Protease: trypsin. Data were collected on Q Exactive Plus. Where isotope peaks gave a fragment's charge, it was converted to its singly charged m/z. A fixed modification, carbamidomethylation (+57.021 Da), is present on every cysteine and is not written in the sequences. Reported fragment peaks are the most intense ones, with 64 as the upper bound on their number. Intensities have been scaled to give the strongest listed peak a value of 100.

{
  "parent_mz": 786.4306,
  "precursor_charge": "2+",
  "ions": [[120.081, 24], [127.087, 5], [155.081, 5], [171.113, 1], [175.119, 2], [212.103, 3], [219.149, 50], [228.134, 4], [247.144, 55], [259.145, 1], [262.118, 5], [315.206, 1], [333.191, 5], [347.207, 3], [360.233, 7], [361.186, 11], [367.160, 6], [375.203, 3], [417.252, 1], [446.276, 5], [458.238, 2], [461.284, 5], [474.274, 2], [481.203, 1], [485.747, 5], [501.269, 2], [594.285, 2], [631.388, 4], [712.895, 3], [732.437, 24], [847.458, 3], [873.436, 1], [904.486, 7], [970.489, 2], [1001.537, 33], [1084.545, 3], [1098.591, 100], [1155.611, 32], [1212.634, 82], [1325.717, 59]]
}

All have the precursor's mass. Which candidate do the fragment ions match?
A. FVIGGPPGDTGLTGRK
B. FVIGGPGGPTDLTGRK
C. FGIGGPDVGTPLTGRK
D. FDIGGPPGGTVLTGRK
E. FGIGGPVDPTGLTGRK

FVIGGPPGDTGLTGRK, choice A. Matched b and y ions by option: 15 for A, 12 for B, 5 for C, 4 for D and 7 for E.

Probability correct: 99%
Ion assignments: F immonium at 120.081, GP-CO internal at 127.087, GP internal at 155.081, IG internal at 171.113, GGP internal at 212.103, a2 at 219.149, IGG internal at 228.134, b2 at 247.144, PPGD internal at 367.160, b4 at 417.252, a5 at 446.276, y4 at 461.284, b5 at 474.274, y10²⁺ at 501.269, y6 at 631.388, y15²⁺ at 712.895, y7 at 732.437, y8 at 847.458, y9 at 904.486, y10 at 1001.537, y11 at 1098.591, y12 at 1155.611, b13 at 1212.634, y14 at 1325.717